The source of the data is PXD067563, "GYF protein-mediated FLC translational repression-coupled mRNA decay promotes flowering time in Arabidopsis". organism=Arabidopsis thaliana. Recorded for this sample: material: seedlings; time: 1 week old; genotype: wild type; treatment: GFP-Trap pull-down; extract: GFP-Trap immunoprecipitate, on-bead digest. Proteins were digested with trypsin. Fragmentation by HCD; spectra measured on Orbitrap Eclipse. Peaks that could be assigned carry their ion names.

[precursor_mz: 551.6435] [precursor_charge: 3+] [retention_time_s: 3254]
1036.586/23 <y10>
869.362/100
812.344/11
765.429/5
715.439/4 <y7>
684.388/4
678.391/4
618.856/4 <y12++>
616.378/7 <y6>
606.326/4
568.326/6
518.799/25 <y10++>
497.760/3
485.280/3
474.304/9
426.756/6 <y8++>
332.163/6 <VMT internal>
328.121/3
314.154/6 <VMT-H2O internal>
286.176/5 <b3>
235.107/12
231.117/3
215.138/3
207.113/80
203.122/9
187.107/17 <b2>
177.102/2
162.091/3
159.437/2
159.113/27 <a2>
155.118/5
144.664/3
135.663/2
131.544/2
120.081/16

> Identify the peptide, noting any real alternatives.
{"SVVMTVPSHVASGLLR": "99%"}